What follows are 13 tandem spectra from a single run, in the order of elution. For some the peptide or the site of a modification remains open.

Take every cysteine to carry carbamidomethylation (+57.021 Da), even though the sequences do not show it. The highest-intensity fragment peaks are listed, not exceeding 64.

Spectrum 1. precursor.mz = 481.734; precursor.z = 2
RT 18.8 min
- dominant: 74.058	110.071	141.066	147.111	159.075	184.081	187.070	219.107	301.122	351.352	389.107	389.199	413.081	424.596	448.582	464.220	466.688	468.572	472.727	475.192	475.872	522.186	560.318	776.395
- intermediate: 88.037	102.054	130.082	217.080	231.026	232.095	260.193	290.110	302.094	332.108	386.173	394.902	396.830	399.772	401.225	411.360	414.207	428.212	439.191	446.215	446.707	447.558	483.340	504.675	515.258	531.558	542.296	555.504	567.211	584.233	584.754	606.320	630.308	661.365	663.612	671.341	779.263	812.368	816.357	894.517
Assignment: ADDTYHLK - high, 98%
Assigned peaks:
472.727,parent-H2O 2+
187.070,b2
159.075,a2
560.318,y4
110.071,immonium H
147.111,y1
776.395,y6
260.193,y2
446.215,y7 2+
515.258,internal-TYHL
302.094,b3
816.357,b7
661.365,y5
332.108,internal-DDT

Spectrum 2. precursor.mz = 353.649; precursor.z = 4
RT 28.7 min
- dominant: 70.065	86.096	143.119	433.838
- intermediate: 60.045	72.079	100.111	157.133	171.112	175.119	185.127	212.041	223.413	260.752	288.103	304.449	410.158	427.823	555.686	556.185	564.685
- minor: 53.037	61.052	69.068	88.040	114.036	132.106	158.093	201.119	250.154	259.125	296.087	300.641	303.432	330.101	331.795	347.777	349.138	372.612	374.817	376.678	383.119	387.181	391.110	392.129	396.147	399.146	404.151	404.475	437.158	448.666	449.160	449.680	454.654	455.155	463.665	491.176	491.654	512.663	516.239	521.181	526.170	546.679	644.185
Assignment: LAVSDEENPEDR with a potassium ion in place of a proton (+37.956 Da); the site is not settled - fairly high, 90%
Assigned peaks:
86.096,immonium L/I
143.119,internal-AV-CO
70.065,immonium P
157.133,a2
564.685,y9 2+
72.079,immonium V
60.045,immonium S
556.185,y9-NH3 2+
185.127,b2
175.119,y1
555.686,y9-H2O 2+
171.112,internal-AV
463.665,y7 2+
399.146,y6 2+
455.155,y7-NH3 2+
88.040,immonium D
516.239,y4
454.654,y7-H2O 2+
158.093,y1-NH3
521.181,y8 2+
512.663,y8-NH3 2+

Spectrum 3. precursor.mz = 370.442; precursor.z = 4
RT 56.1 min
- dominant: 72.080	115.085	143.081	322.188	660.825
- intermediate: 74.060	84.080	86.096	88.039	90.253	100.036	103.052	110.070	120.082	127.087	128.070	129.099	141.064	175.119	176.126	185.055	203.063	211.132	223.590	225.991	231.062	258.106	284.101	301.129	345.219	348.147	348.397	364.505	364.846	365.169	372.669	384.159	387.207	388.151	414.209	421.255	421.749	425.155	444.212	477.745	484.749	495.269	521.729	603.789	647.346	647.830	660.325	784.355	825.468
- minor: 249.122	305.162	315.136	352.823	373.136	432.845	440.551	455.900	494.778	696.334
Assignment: AADDTYHLK[Carbamyl]VFR - fairly high, 90%
Assigned peaks:
115.085,a2
72.080,immonium V
322.188,y2
143.081,b2
660.825,y10-NH3 2+ isotope
258.106,b3
301.129,internal-YH
231.062,internal-DD
660.325,y10-NH3 2+
110.070,immonium H
86.096,immonium L/I
421.255,y3
120.082,immonium F
88.039,immonium D
74.060,immonium T
175.119,y1
211.132,y3 2+
825.468,y6-NH3
421.749,y6 2+
373.136,b4
494.778,y7-NH3 2+
305.162,y2-NH3

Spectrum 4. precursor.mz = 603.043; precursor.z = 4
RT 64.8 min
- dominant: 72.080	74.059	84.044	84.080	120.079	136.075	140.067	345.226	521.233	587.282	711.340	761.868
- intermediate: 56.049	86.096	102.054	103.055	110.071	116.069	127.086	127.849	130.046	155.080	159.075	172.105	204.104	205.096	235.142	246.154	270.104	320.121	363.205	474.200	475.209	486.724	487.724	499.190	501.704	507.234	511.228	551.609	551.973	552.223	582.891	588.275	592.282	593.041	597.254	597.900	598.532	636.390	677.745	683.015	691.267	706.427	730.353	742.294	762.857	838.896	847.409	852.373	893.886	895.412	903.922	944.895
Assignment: FGDPGIEK[Carbamyl]TGENHYDVYVVAR - fairly high, 90%
Assigned peaks:
120.079,immonium F
711.340,y12 2+
761.868,y13 2+
136.075,immonium Y
84.044,immonium E-H2O
72.080,immonium V
74.059,immonium T
345.226,y3
587.282,b6
127.086,internal-PG-CO
86.096,immonium L/I
474.200,b5
838.896,y14-NH3 2+
205.096,b2
155.080,internal-PG
102.054,immonium E
246.154,y2
320.121,b3
159.075,internal-TG
706.427,y6
852.373,b15 2+
598.532,parent-H2O 4+
847.409,y14 2+
110.071,immonium H

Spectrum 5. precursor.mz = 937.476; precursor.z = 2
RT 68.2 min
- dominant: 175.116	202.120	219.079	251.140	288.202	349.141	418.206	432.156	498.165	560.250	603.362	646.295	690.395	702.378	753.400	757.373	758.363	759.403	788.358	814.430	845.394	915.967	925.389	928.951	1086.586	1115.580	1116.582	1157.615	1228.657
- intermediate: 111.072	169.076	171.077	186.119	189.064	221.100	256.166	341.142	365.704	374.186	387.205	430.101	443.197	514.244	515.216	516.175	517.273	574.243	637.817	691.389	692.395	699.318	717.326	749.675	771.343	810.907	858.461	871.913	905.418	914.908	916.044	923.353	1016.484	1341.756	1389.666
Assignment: DMGQTIAAGK[Carbamyl]VLEVNER - fairly high, 85%
Assigned peaks:
1228.657,b12
418.206,y3
432.156,b4
1086.586,y9
646.295,b6
788.358,b8
759.403,y6
175.116,y1
219.079,a2
814.430,y15 2+
845.394,b9
1157.615,y10
928.951,parent-NH3 2+
1341.756,y12
1016.484,b10
858.461,y7
516.175,b5-NH3
256.166,internal-IAA
717.326,b7
517.273,y4
699.318,b7-H2O
771.343,b8-NH3

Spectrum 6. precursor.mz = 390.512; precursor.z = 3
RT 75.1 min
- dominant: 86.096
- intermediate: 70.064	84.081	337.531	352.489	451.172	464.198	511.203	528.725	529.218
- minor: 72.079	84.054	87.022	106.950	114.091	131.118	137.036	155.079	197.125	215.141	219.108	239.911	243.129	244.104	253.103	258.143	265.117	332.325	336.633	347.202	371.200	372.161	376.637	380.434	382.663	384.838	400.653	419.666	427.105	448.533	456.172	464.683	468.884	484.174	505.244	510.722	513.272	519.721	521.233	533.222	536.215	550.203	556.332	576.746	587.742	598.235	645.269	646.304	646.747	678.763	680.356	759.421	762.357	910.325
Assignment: no reliable match

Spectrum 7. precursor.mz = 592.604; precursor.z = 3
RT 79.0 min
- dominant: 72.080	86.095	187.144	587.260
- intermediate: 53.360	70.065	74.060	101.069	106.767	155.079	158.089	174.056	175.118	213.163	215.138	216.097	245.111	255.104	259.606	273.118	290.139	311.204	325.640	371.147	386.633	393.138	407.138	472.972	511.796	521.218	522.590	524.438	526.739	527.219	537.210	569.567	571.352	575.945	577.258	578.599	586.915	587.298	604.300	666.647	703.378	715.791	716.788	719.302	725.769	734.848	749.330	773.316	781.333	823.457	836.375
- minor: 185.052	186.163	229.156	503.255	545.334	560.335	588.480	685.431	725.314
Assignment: TLICGDDLFVTNVDR plus a calcium ion in place of two protons (+37.947 Da), site not determined - low, 40%
Assigned peaks:
187.144,a2
86.095,immonium L/I
72.080,immonium V
175.118,y1
781.333,y13 2+
215.138,b2
74.060,a1
273.118,y2-NH3
158.089,y1-NH3
604.300,y5
715.791,y12-H2O 2+
503.255,y4

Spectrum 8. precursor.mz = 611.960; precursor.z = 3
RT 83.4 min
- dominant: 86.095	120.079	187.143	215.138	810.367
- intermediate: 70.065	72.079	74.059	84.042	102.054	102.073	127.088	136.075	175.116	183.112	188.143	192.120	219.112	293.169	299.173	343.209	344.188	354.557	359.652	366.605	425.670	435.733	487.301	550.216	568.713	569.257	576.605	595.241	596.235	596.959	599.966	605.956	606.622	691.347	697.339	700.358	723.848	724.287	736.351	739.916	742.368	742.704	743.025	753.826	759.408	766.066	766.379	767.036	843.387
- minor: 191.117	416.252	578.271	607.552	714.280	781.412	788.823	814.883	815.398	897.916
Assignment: none found

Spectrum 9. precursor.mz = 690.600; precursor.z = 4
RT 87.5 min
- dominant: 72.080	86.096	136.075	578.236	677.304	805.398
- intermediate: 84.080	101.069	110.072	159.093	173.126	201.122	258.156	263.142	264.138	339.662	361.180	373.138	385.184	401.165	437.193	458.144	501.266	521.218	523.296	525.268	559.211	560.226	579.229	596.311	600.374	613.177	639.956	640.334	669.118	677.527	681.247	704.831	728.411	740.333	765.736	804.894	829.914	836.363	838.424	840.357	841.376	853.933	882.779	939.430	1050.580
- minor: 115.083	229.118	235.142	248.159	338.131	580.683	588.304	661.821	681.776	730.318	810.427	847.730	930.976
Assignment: TVTQHQLAK[Carbamyl]WADADIVVYVGCGER - very low, 35%
Assigned peaks:
72.080,immonium V
578.236,y5
86.096,immonium L/I
136.075,immonium Y
677.304,y6
840.357,y7
263.142,internal-VY
939.430,y8
373.138,internal-ADAD
159.093,immonium W
361.180,y3
201.122,b2
173.126,a2
339.662,b6-NH3 2+
560.226,y5-H2O
110.072,immonium H
1050.580,b9
804.894,b14 2+
521.218,y4
229.118,internal-DI

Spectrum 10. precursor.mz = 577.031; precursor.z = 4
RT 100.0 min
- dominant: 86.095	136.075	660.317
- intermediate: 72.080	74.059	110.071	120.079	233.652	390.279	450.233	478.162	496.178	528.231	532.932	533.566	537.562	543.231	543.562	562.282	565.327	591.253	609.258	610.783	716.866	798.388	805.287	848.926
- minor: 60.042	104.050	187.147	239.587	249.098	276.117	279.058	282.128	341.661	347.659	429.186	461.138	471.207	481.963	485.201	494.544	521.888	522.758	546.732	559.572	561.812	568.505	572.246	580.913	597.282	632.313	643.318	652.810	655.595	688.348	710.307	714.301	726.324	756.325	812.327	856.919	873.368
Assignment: ENHDITYIVFNNEIFGLTK with a potassium ion in place of a proton (+37.956 Da) (unlocalised) - low, 40%
Assigned peaks:
86.095,immonium L/I
136.075,immonium Y
660.317,y11 2+
120.079,immonium F
72.080,immonium V
716.866,y12 2+
110.071,immonium H
610.783,y10 2+
478.162,b4-H2O
798.388,y13 2+
591.253,b5-H2O
848.926,y14 2+
74.059,y1 2+
609.258,b5
565.327,y5
496.178,b4
239.587,b4-H2O 2+
873.368,b7
710.307,b6

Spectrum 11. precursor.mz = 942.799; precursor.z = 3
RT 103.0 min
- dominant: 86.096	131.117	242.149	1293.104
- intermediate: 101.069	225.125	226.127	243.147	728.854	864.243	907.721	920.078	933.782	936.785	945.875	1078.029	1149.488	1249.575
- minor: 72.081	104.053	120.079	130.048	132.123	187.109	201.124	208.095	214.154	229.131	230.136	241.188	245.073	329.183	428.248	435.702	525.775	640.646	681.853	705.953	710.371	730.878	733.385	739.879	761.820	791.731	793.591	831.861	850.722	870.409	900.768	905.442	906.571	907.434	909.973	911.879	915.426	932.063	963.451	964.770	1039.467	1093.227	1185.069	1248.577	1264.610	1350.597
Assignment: no confident match

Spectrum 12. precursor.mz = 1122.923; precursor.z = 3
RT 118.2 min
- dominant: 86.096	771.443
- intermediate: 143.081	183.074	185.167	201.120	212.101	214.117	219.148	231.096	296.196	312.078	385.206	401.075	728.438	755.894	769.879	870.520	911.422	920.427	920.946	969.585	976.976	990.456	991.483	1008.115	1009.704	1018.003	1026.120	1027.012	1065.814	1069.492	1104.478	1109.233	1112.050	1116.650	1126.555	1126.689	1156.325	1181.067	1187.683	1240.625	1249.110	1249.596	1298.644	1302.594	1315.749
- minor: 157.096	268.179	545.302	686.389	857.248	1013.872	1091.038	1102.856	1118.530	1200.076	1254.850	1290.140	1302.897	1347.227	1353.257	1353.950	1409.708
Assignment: ISIPDAERDALDIEEGDLVQAFVVPIK[Carbamyl]QSR - low, 40%
Assigned peaks:
771.443,y6
86.096,immonium L/I
969.585,y8
870.520,y7
976.976,b18 2+
1187.683,y10
201.120,b2
920.427,b17 2+
1116.650,y9
1315.749,y11
296.196,b3-H2O
1249.110,b23 2+
1018.003,b19-NH3 2+
911.422,b17-H2O 2+
385.206,internal-GDLV
1298.644,b24 2+
769.879,b14 2+
1240.625,b23-NH3 2+
1409.708,b13
1290.140,b24-NH3 2+

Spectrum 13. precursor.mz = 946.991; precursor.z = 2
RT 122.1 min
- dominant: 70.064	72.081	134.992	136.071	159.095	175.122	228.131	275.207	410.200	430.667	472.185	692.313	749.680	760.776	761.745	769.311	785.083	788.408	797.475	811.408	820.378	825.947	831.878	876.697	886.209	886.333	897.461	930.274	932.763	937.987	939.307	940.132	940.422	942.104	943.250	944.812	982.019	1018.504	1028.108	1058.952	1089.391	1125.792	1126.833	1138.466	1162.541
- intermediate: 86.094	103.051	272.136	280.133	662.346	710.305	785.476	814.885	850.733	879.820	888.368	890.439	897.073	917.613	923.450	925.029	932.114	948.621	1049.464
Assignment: VSEFERRNSPSQLTSR - very low, 30%
Assigned peaks:
72.081,immonium V
70.064,immonium P
937.987,parent-H2O 2+
1018.504,b8
897.461,y15 2+
175.122,y1
86.094,immonium L/I

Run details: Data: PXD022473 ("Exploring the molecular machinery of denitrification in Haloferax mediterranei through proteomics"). Taxon: Haloferax mediterranei ATCC 33500. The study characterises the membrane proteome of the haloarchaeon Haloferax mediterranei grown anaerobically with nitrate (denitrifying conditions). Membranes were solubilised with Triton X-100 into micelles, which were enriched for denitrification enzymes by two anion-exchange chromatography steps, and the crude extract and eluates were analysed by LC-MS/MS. Membrane pellet solubilised with Triton X-100, enriched by DEAE-Sepharose then Q-Sepharose; TCA precipitation, reduction, alkylation, trypsin in-solution digestion, C18 desalting; Agilent 1290 LC with AdvanceBio peptide mapping column, 6550 QTOF, positive ESI, Auto MS/MS top 20. Experimental condition: strain: R-4 (ATCC 33500); material: membrane fraction (detergent micelles); genotype: wild type; treatment: anaerobic with 50 mM nitrate (denitrifying); time: 6 days anaerobic incubation; medium: 20% salt water with 0.5% yeast extract; extract: Triton X-100 solubilised membrane proteins; method: reversed-phase peptide LC, positive ESI QTOF, Auto MS/MS. The enzyme used for digestion was trypsin. These are CID spectra.